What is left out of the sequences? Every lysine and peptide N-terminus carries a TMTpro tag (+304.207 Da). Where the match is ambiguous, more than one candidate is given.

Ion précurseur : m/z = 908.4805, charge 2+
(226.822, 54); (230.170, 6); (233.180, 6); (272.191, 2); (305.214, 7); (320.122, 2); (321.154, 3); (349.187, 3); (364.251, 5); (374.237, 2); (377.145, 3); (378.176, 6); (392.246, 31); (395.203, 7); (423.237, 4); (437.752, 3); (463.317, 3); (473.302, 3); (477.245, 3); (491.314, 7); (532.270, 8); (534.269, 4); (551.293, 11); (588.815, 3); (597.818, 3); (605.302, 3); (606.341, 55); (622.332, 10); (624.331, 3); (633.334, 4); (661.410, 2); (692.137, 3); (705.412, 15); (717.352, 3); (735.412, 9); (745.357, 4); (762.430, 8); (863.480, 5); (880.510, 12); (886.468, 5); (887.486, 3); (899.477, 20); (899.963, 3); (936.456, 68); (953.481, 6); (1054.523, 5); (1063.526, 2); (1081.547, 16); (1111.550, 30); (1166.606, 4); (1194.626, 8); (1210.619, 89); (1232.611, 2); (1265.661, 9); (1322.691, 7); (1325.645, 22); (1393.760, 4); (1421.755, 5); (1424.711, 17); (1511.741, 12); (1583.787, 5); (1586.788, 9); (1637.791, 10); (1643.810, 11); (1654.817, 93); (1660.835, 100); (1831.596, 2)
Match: SVDVGTW[+31.9898]IAGVGYR 90%
Chemical formula: C75[13C]7H127N19[15N]2O25
Theoretical neutral mass: 1814.9488 Da
Mass error: -1.3 ppm
Explained intensity: 57%
Measured neutral mass: 1814.946 Da
What each peak is: 305.214 whole tag, 320.122 TW[+31.9898] internal, 321.154 y2-NH3, 364.251 a1, 377.145 GTW[+31.9898] internal, 378.176 y3-NH3, 392.246 b1, 395.203 y3, 463.317 a2, 473.302 b2-H2O, 477.245 y8++, 491.314 b2, 534.269 y5-NH3, 551.293 y5, 605.302 y6-NH3, 606.341 b3, 622.332 y6, 705.412 b4, 735.412 y7, 762.430 b5, 863.480 b6, 899.477 parent-H2O++, 899.963 parent-NH3++, 936.456 y8-NH3, 953.481 y8, 1054.523 y9, 1081.547 b7, 1111.550 y10, 1194.626 b8, 1210.619 y11, 1265.661 b9, 1322.691 b10, 1325.645 y12, 1393.760 a11, 1421.755 b11, 1424.711 y13

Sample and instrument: The sample was digested using trypsin. Measurements were performed with Orbitrap Fusion Lumos as the instrument.